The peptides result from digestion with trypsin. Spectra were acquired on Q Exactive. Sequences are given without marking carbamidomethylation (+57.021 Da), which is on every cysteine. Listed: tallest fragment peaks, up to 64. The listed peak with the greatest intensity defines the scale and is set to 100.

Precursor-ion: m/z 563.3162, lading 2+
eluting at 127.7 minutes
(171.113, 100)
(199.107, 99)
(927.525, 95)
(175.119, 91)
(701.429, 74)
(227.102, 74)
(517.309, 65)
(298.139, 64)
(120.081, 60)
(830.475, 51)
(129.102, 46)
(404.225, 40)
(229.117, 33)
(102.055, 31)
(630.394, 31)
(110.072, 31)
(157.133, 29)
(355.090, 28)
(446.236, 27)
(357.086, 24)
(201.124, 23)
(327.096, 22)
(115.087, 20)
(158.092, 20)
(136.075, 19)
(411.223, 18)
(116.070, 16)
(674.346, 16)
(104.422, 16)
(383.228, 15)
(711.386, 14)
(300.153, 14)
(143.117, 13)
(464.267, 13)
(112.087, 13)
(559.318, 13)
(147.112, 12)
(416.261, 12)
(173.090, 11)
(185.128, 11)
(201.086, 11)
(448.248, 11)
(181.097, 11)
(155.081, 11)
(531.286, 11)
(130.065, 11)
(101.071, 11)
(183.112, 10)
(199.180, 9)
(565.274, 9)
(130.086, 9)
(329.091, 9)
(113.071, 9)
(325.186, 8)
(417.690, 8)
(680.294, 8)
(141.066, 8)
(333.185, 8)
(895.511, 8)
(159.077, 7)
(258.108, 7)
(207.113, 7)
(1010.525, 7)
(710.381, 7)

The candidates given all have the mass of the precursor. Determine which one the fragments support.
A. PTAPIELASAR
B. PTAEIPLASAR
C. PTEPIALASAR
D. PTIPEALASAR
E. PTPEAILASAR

E

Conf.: 99%
Fragment annotation: 171.11 [a2], 199.11 [b2], 927.53 [y9], 175.12 [y1], 701.43 [y7], 227.10 [internal-PE], 517.31 [y5], 298.14 [internal-PEA], 830.48 [y8], 404.23 [y4], 102.06 [imm. E], 630.39 [y6], 157.13 [internal-AI-CO], 158.09 [y1-NH3], 411.22 [internal-PEAI], 464.27 [y9^2], 112.09 [imm. R-NH3], 173.09 [internal-EA-CO], 185.13 [internal-AI], 201.09 [internal-EA], 181.10 [b2-H2O], 141.07 [internal-AS-H2O], 333.19 [y3], 159.08 [internal-AS]